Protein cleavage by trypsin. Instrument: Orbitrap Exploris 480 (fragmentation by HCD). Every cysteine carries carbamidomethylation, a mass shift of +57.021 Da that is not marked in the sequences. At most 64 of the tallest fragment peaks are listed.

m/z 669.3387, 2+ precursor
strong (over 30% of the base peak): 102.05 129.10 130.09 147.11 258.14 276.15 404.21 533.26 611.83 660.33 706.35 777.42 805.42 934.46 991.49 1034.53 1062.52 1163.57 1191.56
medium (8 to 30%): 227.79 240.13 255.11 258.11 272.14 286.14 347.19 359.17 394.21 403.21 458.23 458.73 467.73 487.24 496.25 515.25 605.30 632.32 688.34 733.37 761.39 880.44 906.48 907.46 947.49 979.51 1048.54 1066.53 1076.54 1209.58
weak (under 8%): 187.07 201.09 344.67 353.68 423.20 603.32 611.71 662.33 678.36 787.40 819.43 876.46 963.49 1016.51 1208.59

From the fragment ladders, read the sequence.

Precursor: m/z 669.3387; charge: 2+; neutral mass: 1336.663 Da.

y series read C-terminus first; origin at water plus a proton (19.018):
y1 147.11: +128.09 = K
y2 276.15: +129.04 = E
y3 347.19: +71.04 = A
y4 404.21: +57.02 = G
y5 533.26: +129.05 = E
y6 632.32: +99.06 = V
y7 733.37: +101.05 = T
y8 880.44: +147.07 = F
y9 979.51: +99.07 = V
Difference between MH+ and the last y ion: 358.16 = a stretch that the mass alone does not identify

b series | from N-terminus | start H+ (1.007):
b2 272.14: +271.13 = a mass that would fit D + R
b3 359.17: +87.03 = S
b4 458.23: +99.06 = V
b5 605.30: +147.07 = F
b6 706.35: +101.05 = T
b7 805.42: +99.07 = V
b8 934.46: +129.04 = E
b9 991.49: +57.03 = G
b10 1062.52: +71.03 = A
b11 1191.56: +129.04 = E
From the end of the b ladder to the whole peptide (MH+, less water): 128.10 = K

These steps get as far as [gap 271.13]SVFTVEGAEK, leaving the gaps open.

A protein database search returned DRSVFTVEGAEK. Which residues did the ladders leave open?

271.13: DR, 271.128 by calculation
Peptide mass: 1336.662 Da (calculated).

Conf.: high
Peak labels: 102.05 immonium E, 129.10 y1-H2O, 130.09 y1-NH3, 147.11 y1, 187.07 int EG, 201.09 int AE, 255.11 b2-NH3, 258.11 int EGA, 258.14 y2-H2O, 272.14 b2, 276.15 y2, 286.14 int VEG, 344.67 b6-H2O^2, 347.19 y3, 353.68 b6^2, 359.17 b3, 394.21 b7-H2O^2, 403.21 b7^2, 404.21 y4, 458.23 b4, 458.73 b8-H2O^2, 467.73 b8^2, 487.24 b9-H2O^2, 496.25 b9^2, 515.25 y5-H2O, 533.26 y5, 603.32 y11-NH3^2, 605.30 b5, 611.83 y11^2, 632.32 y6, 660.33 precursor-H2O^2, 688.34 b6-H2O, 706.35 b6, 733.37 y7, 777.42 a7, 805.42 b7, 880.44 y8, 934.46 b8, 963.49 a9, 979.51 y9, 991.49 b9, 1034.53 a10, 1048.54 y10-H2O, 1062.52 b10, 1163.57 a11, 1191.56 b11